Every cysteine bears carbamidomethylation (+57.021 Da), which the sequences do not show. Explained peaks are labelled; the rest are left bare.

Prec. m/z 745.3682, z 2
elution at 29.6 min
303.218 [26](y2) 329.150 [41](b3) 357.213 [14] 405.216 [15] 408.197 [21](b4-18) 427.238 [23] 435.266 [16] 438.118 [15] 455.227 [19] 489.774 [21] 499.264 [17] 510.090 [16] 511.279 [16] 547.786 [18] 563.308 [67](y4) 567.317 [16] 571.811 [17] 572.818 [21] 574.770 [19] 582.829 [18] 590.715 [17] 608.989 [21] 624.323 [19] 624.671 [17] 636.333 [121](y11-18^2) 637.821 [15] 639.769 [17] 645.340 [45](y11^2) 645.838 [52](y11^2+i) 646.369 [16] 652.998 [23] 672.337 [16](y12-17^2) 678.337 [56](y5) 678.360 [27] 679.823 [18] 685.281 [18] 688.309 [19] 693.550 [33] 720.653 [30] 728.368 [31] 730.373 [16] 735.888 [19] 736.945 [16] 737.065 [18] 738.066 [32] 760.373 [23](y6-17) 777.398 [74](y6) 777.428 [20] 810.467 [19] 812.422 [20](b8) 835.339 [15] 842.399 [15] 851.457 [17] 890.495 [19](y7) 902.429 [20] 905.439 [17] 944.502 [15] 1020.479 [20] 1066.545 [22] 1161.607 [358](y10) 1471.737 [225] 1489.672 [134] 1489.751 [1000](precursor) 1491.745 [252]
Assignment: EAQPSSIVDEMRK
How sure: 0.99
PTMs: none | Formula: C61H104N18O23S | Monoisotopic mass: 1488.7242 Da | Precursor mass error: -1.6 ppm | Cleavages seen: 7 of 12 | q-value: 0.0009 | Organism: Arabidopsis thaliana | Observed mass: 1488.722 Da | Order not fixed by the main ion series: E1-A2, P4-S6, E10-M11, R12-K13

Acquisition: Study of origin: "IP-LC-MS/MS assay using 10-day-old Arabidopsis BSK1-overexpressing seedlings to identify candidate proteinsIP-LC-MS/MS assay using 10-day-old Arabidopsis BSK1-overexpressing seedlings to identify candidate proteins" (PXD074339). Sample organism: Arabidopsis thaliana. Sample conditions: material: seedlings; time: 10 days; extract: anti-GFP immunoprecipitation. Digestion enzyme: trypsin. Measured on timsTOF Pro (CID).